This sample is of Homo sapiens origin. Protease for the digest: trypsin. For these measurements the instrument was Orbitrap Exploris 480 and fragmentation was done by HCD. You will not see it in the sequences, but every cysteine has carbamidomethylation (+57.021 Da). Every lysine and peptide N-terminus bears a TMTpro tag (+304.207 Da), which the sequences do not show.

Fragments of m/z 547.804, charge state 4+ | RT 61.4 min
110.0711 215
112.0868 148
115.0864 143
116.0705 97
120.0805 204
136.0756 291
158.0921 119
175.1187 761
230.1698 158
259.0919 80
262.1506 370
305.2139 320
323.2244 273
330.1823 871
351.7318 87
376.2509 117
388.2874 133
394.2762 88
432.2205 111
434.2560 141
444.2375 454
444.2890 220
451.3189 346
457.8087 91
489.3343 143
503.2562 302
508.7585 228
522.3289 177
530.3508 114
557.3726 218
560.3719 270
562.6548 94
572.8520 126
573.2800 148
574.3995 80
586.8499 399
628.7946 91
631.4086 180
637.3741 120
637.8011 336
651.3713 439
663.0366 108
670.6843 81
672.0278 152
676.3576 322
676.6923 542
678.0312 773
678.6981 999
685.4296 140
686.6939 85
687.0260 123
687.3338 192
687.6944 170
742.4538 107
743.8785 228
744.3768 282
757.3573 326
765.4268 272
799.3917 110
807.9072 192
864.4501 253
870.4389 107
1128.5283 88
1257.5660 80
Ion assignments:
112.09,imm R-NH3
158.09,y1-NH3
175.12,y1
259.09,int. EE
305.21,tag ion
330.18,y5^2
351.73,b3^2
432.22,y3
444.24,y7^2
457.81,b5^2
503.26,y4
508.76,y8^2
522.33,b6^2
557.37,b2-NH3
562.65,b11^3
573.28,y9^2
574.40,b2
586.85,b7^2
628.79,y10-H2O^2
637.80,y10^2
651.37,b8^2
672.03,b14^3
685.43,b3-NH3
687.33,y11^2
743.88,y12^2
744.38,y12^2+i
757.36,y6-NH3
765.43,b10^2
799.39,y13-NH3^2
807.91,y13^2
864.45,y14^2
870.44,y7-NH3
1128.53,y9-NH3
1257.57,y10-NH3
Candidates, best first:
1. RIQLVEEELDRAQER | high, 99%
Modifications: only the fixed ones; Chemical formula: C86[13C]7H159N27[15N]2O31; Matched intensity: 53%; Bonds covered: 12 of 14